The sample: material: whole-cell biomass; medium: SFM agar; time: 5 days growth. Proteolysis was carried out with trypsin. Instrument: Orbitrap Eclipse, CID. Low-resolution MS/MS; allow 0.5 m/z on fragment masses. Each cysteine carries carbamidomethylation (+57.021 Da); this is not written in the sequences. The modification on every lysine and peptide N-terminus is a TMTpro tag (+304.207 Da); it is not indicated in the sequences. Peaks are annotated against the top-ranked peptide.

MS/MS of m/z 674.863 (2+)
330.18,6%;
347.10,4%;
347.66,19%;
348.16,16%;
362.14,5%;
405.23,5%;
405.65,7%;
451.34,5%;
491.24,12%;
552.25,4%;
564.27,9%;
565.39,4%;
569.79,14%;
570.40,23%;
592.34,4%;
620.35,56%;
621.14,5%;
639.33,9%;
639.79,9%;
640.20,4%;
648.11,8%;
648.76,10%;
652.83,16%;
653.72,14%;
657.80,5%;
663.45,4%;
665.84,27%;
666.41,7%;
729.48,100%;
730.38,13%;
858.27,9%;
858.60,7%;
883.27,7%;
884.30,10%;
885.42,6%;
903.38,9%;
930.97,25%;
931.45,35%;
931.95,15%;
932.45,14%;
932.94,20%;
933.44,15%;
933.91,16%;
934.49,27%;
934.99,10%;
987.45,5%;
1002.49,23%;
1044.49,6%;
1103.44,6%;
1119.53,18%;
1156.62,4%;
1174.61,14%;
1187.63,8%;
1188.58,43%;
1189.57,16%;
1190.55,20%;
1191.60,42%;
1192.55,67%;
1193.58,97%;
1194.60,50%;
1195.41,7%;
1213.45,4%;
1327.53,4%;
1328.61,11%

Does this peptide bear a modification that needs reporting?
The answer is no.

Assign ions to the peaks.
347.10 -> y3 +TAR; 729.48 -> y6 +PWV; 858.60 -> y7 +E; 987.45 -> y8 +E; 362.14 -> b1 +G; 491.24 -> b2 +E; 620.35 -> b3 +E; 903.38 -> b5 +PW; 1002.49 -> b6 +V; 1103.44 -> b7 +T; 1174.61 -> b8 +A; 330.18 -> y3-NH3; 1156.62 -> b8-H2O; 592.34 -> a3; 665.84 -> precursor-H2O 2+; 730.38 -> y6 M+1

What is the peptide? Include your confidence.
GEEPWVTAR, very strong, 99%

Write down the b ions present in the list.
b1, b2, b3, b5, b6, b7 and b8.

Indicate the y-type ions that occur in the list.
y3, y6, y7 and y8.

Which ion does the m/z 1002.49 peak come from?
The identity of the m/z 1002.49 peak is b6: the first 6 residues (GEEPWV), charge 1+.

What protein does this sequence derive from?
Putative D-aminoacylase (KY5_5126c, A0A291QF86), residues 378 to 386.